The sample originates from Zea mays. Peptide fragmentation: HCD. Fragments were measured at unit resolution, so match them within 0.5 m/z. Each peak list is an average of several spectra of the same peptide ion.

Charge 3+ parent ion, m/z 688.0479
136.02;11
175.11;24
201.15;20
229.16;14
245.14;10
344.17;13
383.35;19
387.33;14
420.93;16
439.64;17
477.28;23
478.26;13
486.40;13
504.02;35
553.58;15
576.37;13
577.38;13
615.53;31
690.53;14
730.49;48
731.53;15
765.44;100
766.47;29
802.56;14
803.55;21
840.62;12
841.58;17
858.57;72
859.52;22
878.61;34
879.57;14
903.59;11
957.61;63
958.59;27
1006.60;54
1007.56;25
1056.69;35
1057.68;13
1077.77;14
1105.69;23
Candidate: APRPEVDIQVVQDEVLVR
Probability correct: 99%
Calculated mass: 2061.1219 Da; Bond coverage: 10 of 17; Stretches of unproven order: A1-D7, L16-V17
Ion assignments:
175.11 y1
383.35 b7²⁺
387.33 y3
486.40 y4
504.02 b9²⁺
553.58 b10²⁺
615.53 y5
730.49 y6
731.53 y6 M+1
765.44 b7
766.47 b7 M+1
840.62 y7-H2O
841.58 y7-NH3
858.57 y7
859.52 y7 M+1
878.61 b8
879.57 b8 M+1
957.61 y8
958.59 y8 M+1
1006.60 b9
1007.56 b9 M+1
1056.69 y9
1057.68 y9 M+1
1105.69 b10